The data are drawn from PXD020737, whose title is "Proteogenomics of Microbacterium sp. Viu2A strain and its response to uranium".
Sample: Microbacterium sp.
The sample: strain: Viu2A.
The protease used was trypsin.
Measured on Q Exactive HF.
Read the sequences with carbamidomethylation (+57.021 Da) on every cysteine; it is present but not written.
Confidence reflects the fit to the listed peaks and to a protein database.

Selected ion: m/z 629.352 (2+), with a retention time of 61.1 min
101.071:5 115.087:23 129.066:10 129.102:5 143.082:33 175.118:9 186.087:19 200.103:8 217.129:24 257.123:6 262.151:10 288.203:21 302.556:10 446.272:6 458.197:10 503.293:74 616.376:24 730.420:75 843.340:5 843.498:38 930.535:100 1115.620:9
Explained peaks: 175.118 y_1 +R | 262.151 y_2 +S | 446.272 y_4 +AL | 503.293 y_5 +G | 616.376 y_6 +I | 730.420 y_7 +N | 843.498 y_8 +L | 930.535 y_9 +S | 1115.620 y_11 +GQ | 143.082 b_2 +AA | 200.103 b_3 +G | 115.087 a_2 | 129.066 int. AG | 186.087 int. GQ | 257.123 int. AGQ | 101.071 imm(Q)
Top hit: AAGQSLNIGALSR [0.99]
Mods: none
Chemical formula: C52H92N18O18
Share of listed intensity explained: 85%
Bonds covered: 10 of 12
Precursor neutral mass: 1256.689 Da